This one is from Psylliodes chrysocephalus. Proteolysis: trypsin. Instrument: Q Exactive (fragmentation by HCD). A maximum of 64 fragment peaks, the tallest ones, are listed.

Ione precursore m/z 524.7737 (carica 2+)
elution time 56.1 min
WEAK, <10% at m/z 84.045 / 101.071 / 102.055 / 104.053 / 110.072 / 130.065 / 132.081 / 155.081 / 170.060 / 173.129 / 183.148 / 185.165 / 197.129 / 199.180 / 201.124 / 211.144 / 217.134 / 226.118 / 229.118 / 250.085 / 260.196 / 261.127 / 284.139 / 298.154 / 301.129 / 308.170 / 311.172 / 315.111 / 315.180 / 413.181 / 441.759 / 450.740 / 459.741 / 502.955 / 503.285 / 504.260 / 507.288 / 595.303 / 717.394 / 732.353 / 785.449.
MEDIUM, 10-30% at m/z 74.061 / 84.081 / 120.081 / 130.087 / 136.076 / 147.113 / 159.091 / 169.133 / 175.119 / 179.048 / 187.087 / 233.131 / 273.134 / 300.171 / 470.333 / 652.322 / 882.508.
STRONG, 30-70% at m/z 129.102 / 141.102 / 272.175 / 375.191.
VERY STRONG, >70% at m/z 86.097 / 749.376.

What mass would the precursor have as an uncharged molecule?
1047.533 Da, the result of (m/z minus 1.00728) times 2.

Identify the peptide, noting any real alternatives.
LWPGC(+57.02)LFR [90%]

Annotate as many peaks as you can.
749.376 y6; 86.097 imm. L/I; 375.191 y6 2+; 272.175 a2; 120.081 imm. F; 300.171 b2; 159.091 imm. W; 652.322 y5; 175.119 y1; 595.303 y4; 298.154 y4 2+; 315.111 internal-PGC(+57.02); 155.081 internal-PG; 284.139 internal-WP; 732.353 y6-NH3

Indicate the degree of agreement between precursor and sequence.
Theoretical m/z 524.7735; mass error +0.4 ppm.